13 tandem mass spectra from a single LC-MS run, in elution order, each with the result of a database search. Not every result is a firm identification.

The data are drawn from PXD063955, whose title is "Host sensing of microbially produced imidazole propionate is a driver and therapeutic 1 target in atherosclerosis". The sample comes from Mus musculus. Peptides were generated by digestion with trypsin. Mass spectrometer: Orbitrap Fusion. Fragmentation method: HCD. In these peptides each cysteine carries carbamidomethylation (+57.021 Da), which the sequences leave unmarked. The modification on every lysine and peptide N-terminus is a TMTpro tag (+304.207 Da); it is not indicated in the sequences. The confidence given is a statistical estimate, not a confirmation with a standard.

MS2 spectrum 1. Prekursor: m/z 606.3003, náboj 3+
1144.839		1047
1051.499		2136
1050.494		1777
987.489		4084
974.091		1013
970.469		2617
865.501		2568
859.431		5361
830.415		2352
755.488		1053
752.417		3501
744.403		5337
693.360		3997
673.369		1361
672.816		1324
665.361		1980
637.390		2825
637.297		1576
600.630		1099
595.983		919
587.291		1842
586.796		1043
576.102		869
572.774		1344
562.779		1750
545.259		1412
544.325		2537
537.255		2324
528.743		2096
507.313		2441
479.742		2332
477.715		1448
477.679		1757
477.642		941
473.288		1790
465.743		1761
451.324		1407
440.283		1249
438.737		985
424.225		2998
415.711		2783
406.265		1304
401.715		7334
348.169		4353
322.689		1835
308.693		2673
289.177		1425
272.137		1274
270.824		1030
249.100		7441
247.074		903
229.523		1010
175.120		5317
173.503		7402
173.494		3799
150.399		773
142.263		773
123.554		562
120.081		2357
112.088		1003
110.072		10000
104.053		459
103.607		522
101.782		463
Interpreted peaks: imm H = 110.072 | imm R-NH3 = 112.088 | y1+ = 175.120 | y2-NH3+ = 272.137 | b4++ = 415.711 | y4+ = 473.288 | b5++ = 479.742 | b6-NH3++ = 528.743 | b6++ = 537.255 | y5+ = 544.325 | y10++ = 562.779 | b7++ = 572.774 | parent-NH3+++ = 600.630 | b8++ = 637.297 | a3+ = 665.361 | b9++ = 672.816 | y6+ = 673.369 | b3+ = 693.360 | y7+ = 744.403 | b4+ = 830.415 | y8+ = 859.431 | y9-NH3+ = 970.469 | y9+ = 987.489
Possible identities:
1. QN(-nh3)YHQDAEAAINR [40%]
2. Q(-nh3)NYHQDAEAAINR [30%]
The peaks do not settle the modification site.

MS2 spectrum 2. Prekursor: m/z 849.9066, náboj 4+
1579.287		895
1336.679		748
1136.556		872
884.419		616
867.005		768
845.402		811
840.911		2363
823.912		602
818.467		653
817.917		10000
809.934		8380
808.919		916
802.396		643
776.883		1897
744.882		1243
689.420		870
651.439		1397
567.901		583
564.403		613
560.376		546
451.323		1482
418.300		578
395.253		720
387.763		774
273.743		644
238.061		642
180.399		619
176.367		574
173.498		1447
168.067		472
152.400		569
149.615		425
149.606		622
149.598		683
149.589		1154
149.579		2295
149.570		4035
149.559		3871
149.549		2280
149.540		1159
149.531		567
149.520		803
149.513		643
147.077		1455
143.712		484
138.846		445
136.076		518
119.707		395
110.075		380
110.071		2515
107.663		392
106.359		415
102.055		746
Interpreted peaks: imm E = 102.055 | imm H = 110.071 | imm Y = 136.076 | b1+ = 418.300 | y1+ = 451.323 | b3+ = 560.376 | y2+ = 564.403 | y3+ = 651.439 | b4+ = 689.420 | y12++ = 802.396 | b5+ = 818.467
Possible identities:
1. IAAEEEEENDGHYQEEEDGGAHSLK via the M+2 peak [85%]
Chemical formula: C130[13C]14H218N34[15N]4O56
Protein match: Autophagy-related protein 2 homolog B (Atg2b, Q80XK6)

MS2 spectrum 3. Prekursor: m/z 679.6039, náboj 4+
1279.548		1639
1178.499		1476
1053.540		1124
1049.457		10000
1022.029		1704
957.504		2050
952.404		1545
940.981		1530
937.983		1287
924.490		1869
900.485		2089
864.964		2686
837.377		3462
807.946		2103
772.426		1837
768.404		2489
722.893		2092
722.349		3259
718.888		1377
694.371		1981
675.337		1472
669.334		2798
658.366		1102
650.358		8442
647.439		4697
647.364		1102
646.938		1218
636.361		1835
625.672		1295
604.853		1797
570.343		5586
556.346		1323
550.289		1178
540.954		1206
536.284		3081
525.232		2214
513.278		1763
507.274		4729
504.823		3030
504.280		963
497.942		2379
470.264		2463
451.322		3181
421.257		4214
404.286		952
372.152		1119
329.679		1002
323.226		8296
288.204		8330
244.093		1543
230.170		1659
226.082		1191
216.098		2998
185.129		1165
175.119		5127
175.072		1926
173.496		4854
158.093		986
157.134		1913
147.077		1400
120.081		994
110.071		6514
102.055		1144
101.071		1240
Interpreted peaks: imm Q = 101.071 | imm E = 102.055 | imm H = 110.071 | y1-NH3+ = 158.093 | y1+ = 175.119 | y2+ = 288.204 | y5+ = 669.334 | b4+ = 694.371 | y6+ = 768.404 | y8+ = 924.490 | y9+ = 1053.540
Possible identities:
1. SSSQVALENANAVSEGVVHEDLR [85%]
Chemical formula: C107[13C]7H188N32[15N]2O42
Protein match: Nucleolar protein 56 (Nop56, Q9D6Z1)

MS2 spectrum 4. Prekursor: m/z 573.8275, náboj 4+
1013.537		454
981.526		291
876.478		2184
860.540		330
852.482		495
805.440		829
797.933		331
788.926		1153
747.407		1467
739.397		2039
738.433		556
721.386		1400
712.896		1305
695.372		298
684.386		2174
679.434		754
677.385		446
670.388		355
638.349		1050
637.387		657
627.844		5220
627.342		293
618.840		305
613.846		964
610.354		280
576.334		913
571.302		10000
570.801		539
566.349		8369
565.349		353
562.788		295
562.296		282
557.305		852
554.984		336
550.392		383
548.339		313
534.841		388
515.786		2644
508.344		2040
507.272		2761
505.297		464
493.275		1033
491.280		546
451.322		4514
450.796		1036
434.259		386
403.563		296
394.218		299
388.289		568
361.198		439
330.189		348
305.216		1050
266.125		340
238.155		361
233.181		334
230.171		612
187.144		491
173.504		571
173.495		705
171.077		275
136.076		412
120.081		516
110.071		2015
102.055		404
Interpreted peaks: imm E = 102.055 | imm H = 110.071 | int HQ = 266.125 | cleaved tag = 305.216 | b1+ = 434.259 | y1+ = 451.322 | b2+ = 505.297 | b7++ = 507.272 | a3+ = 548.339 | b8-H2O++ = 562.296 | b8-NH3++ = 562.788 | y2+ = 566.349 | b8++ = 571.302 | b3+ = 576.334 | b9-H2O++ = 618.840 | b9++ = 627.844 | b4+ = 677.385 | y3+ = 679.434 | b10++ = 684.386 | b11++ = 712.896 | b12-H2O++ = 747.407 | b13-H2O++ = 797.933 | b5+ = 805.440 | b6+ = 876.478 | b7+ = 1013.537
Possible identities:
1. EAATQAHQILGSTIDK via the M+1 peak [99%]
Chemical formula: C87[13C]14H169N23[15N]4O32
Protein match: Glutamine--tRNA ligase (Qars1, Q8BML9)

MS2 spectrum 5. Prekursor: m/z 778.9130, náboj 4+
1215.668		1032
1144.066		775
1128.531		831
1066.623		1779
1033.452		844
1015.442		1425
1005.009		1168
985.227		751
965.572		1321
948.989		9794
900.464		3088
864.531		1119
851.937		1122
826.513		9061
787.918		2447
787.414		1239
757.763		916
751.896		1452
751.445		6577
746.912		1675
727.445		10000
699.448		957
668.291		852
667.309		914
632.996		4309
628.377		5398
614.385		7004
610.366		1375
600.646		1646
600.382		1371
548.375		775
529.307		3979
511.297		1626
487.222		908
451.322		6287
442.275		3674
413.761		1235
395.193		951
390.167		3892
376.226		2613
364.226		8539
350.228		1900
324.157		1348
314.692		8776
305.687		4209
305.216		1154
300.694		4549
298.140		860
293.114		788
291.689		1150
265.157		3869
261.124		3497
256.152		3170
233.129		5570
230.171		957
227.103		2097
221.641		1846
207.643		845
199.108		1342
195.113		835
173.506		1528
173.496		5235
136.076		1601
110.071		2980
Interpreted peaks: imm H = 110.071 | imm Y = 136.076 | int PP = 195.113 | int EP-CO = 199.108 | b1++ = 221.641 | int EP = 227.103 | int PY-CO = 233.129 | b2-H2O++ = 256.152 | int PY = 261.124 | b2++ = 265.157 | int YE = 293.114 | int PEA = 298.140 | cleaved tag = 305.216 | b3-H2O++ = 305.687 | b3++ = 314.692 | int EPP = 324.157 | b4++ = 364.226 | y3++ = 376.226 | int PYE = 390.167 | int PPEA = 395.193 | b5++ = 413.761 | b1+ = 442.275 | y1+ = 451.322 | int PYEP = 487.222 | b2-H2O+ = 511.297 | b2+ = 529.307 | a3+ = 600.382 | y13+++ = 600.646 | b3-H2O+ = 610.366 | y2+ = 614.385 | b3+ = 628.377 | y14+++ = 632.996 | a4+ = 699.448 | b4+ = 727.445 | y3+ = 751.445 | y10++ = 751.896 | y11++ = 787.414 | y11++ isotope = 787.918 | b5+ = 826.513 | y12++ = 851.937 | y4+ = 864.531 | y13++ = 900.464 | y14++ = 948.989 | y5+ = 965.572 | y6+ = 1066.623 | b8+ = 1215.668
Possible identities:
1. HSVVVPYEPPEAGSEYTTIHYK via the M+1 peak [99%]
Chemical formula: C131[13C]14H217N29[15N]4O42

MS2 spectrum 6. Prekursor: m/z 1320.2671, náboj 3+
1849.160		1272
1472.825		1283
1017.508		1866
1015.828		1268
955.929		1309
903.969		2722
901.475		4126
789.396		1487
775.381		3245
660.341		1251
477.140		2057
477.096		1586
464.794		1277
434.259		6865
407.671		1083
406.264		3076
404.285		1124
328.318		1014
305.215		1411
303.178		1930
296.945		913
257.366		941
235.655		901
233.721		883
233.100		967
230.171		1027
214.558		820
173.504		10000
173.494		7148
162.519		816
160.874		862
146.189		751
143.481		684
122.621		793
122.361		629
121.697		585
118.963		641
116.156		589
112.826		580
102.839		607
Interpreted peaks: y2+ = 303.178 | cleaved tag = 305.215 | a1+ = 406.264 | b1+ = 434.259 | b4+ = 775.381 | y8+ = 901.475 | y13++ = 903.969
Possible identities:
1. EPEDINADDEVEDTCDNKEDDLGAVEEQR via the M+1 peak [35%]
2. EPEDIN(deam)ADDEVEDTCDNKEDDLGAVEEQR [20%]
The 1 Da shift has two readings: isotope or deamidation.

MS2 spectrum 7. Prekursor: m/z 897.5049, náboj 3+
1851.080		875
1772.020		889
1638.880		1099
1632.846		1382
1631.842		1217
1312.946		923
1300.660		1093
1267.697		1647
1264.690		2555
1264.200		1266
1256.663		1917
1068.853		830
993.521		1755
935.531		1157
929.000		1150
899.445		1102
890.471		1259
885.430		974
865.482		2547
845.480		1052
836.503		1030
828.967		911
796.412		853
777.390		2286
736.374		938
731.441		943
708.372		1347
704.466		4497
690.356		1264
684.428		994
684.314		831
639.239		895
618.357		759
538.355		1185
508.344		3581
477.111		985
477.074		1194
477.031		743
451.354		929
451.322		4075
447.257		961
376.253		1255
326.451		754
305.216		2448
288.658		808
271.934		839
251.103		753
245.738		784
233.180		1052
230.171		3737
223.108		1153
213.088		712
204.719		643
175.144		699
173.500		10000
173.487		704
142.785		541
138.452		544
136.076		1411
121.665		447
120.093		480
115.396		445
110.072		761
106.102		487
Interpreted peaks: cleaved tag = 305.216 | y1+ = 451.322 | y2+ = 508.344 | b7++ = 684.428 | y4+ = 704.466 | b9++ = 828.967 | b11++ = 929.000 | b6+ = 935.531 | b12++ = 993.521 | b9-H2O+ = 1638.880
Possible identities:
1. STISEIKECAEEPVGK via the M+1 peak [85%]
Chemical formula: C98[13C]21H200N22[15N]6O38S
Protein match: Golgi apparatus protein 1 (Glg1, Q61543)

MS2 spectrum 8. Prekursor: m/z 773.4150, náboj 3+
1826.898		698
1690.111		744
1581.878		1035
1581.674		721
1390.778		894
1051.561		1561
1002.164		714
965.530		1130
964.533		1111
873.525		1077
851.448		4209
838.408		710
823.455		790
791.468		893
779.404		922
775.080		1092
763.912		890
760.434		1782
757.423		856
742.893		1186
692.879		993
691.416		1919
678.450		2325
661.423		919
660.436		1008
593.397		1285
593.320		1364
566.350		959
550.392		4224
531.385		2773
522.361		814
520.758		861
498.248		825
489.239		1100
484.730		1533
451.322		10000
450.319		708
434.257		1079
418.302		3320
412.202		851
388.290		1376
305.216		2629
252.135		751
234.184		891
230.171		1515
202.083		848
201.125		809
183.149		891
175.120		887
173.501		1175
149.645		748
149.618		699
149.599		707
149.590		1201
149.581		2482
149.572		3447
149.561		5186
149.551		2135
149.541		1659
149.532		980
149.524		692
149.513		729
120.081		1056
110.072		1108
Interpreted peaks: cleaved tag = 305.216 | b1+ = 418.302 | y1+ = 451.322 | b2+ = 531.385 | y2+ = 550.392 | y3-H2O+ = 660.436 | y3-NH3+ = 661.423 | y3+ = 678.450 | b3+ = 691.416 | a4+ = 823.455 | b4+ = 851.448 | b5+ = 964.533 | b5+ isotope = 965.530 | b6+ = 1051.561
Possible identities:
1. ILCCISCNSNIQVK via the M+1 peak [80%]
2. ILCCISCN(deam)SNIQVK [10%]
3. ILCCISCNSN(deam)IQVK [5%]
The 1 Da shift has two readings: isotope or deamidation.
Protein match: MKIAA0225 protein (Nup205, Q6ZQG1)

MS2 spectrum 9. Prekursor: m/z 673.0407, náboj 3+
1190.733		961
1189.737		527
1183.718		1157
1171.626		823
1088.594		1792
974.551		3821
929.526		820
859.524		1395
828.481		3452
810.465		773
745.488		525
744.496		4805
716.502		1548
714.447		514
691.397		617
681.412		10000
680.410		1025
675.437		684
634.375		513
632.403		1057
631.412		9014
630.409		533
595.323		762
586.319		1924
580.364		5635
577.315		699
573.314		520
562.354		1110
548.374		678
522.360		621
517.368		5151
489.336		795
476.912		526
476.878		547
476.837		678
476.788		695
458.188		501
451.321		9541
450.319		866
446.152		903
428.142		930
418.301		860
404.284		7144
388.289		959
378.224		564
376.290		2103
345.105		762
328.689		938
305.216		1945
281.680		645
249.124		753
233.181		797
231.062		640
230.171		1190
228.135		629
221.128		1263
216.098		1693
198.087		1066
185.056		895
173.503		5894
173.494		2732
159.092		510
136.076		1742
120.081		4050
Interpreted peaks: imm F = 120.081 | int NT-H2O = 198.087 | int NT = 216.098 | int TF-CO = 221.128 | int IN = 228.135 | int N(deam)D = 231.062 | int TF = 249.124 | y2-H2O++ = 281.680 | cleaved tag = 305.216 | int N(deam)DN = 345.105 | a1+ = 376.290 | b1+ = 404.284 | int N(deam)DNT = 446.152 | y1+ = 451.321 | int NLN(deam)D = 458.188 | b2+ = 517.368 | y2-H2O+ = 562.354 | y2+ = 580.364 | b3+ = 631.412 | y3+ = 681.412 | a4+ = 716.502 | b4+ = 744.496 | y4-H2O+ = 810.465 | y4+ = 828.481 | b5+ = 859.524 | y5+ = 929.526 | b6+ = 974.551 | b7+ = 1088.594 | b8-H2O+ = 1171.626
Possible identities:
1. VINLN(deam)DNTFTEK [99%]
Chemical formula: C77[13C]14H147N17[15N]4O29
Protein match: Ran GTPase-activating protein 1 (Rangap1, P46061)

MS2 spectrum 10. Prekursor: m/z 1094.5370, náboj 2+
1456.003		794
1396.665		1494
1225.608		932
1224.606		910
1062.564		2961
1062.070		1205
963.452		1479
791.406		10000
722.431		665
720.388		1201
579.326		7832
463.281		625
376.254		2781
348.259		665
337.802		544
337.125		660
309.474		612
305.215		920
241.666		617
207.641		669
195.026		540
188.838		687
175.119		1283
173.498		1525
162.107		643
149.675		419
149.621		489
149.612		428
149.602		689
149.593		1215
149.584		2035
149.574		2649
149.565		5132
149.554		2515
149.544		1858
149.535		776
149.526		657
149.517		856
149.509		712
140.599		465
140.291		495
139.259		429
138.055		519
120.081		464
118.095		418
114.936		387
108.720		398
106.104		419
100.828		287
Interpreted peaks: imm F = 120.081 | y1+ = 175.119 | cleaved tag = 305.215 | a1+ = 348.259 | b1+ = 376.254 | b2+ = 463.281 | y5+ = 579.326 | b4+ = 720.388 | y7+ = 791.406 | y9+ = 963.452 | b8+ = 1224.606 | b8+ isotope = 1225.608 | b10+ = 1396.665
Possible identities:
1. ASQEFLEDGDPDGLFSR via the M+1 peak [85%]
Chemical formula: C89[13C]7H144N22[15N]2O34
Protein match: Zinc finger CCCH-type antiviral protein 1 (Zc3hav1, Q3UPF5)

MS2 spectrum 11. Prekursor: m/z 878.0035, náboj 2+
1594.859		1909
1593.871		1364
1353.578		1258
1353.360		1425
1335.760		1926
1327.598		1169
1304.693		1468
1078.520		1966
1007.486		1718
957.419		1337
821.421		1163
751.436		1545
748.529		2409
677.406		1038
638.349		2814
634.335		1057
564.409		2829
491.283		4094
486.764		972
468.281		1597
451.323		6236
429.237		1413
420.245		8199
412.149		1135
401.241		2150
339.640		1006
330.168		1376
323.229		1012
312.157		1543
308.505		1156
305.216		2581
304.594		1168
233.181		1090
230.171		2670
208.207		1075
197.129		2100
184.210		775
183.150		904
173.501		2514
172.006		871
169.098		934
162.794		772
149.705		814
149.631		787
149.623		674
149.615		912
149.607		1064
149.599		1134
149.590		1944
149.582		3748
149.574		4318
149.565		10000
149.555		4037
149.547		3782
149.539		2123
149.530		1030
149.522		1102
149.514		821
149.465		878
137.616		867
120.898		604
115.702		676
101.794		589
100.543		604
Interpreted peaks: cleaved tag = 305.216 | b1+ = 420.245 | y1+ = 451.323 | b2+ = 491.283 | y2+ = 564.409 | y4+ = 748.529 | b5+ = 821.421 | b7+ = 1007.486 | b8+ = 1078.520 | b10+ = 1304.693 | y10+ = 1335.760
Possible identities:
1. N(deam)AQAMADALLK [99%]
Chemical formula: C64[13C]14H133N15[15N]4O23S
Protein match: Serine hydroxymethyltransferase, mitochondrial (Shmt2, Q9CZN7)

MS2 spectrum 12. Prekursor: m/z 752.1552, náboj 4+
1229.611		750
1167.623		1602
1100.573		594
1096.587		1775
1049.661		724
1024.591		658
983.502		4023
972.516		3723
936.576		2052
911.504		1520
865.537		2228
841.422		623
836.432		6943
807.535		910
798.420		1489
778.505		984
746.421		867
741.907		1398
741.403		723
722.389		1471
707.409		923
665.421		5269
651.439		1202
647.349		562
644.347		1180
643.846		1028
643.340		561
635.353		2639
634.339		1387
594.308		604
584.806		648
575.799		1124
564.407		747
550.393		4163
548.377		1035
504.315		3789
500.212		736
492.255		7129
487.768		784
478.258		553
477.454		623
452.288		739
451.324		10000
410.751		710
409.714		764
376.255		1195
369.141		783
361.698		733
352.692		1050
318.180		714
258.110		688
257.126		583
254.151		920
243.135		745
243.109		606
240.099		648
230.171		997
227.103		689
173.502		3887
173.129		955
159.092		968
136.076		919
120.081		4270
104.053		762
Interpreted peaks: imm M = 104.053 | imm F = 120.081 | int QE-H2O = 240.099 | int NQ = 243.109 | int EI = 243.135 | int QQ = 257.126 | int QE = 258.110 | b1+ = 376.255 | y1+ = 451.324 | int NQQE = 500.212 | b2+ = 504.315 | y2+ = 550.393 | b3+ = 635.353 | y3+ = 665.421 | b4+ = 722.389 | y4+ = 778.505 | b5+ = 836.432 | y5+ = 865.537 | y6+ = 936.576 | b6+ = 983.502 | y7+ = 1049.661 | b7+ = 1096.587 | b8+ = 1167.623
Possible identities:
1. AQMSNFLASTTNQQEIASLDVK via the M+1 peak [95%]
Chemical formula: C117[13C]14H216N30[15N]4O43S
Protein match: SWI/SNF-related matrix-associated actin-dependent regulator of chromatin subfamily D member 2 (Smarcd2, Q99JR8)

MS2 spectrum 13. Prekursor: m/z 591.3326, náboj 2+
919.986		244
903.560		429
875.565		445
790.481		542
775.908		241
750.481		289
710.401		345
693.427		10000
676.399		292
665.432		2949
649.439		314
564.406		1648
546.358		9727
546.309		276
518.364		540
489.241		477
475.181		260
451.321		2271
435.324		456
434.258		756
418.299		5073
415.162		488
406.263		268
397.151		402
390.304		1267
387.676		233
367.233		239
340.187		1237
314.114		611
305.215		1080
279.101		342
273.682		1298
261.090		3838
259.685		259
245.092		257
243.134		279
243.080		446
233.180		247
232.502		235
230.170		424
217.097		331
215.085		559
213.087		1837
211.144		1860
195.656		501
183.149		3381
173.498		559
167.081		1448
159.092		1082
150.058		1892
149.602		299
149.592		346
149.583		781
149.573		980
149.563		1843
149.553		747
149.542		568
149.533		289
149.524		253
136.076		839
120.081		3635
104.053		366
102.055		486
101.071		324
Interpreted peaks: imm Q = 101.071 | imm E = 102.055 | imm M = 104.053 | imm F = 120.081 | y1+ = 150.058 | int PI-CO = 183.149 | int PI = 211.144 | int IE = 243.134 | y2-H2O+ = 261.090 | y2+ = 279.101 | cleaved tag = 305.215 | int PIE = 340.187 | a1+ = 390.304 | b1+ = 418.299 | y4+ = 489.241 | a2+ = 518.364 | b2+ = 546.358 | a3+ = 665.432 | b3-NH3+ = 676.399 | b3+ = 693.427 | b4+ = 790.481 | a5+ = 875.565 | b5+ = 903.560
Possible identities:
1. IQFPIEM [98%]
Chemical formula: C49[13C]7H89N9[15N]2O14S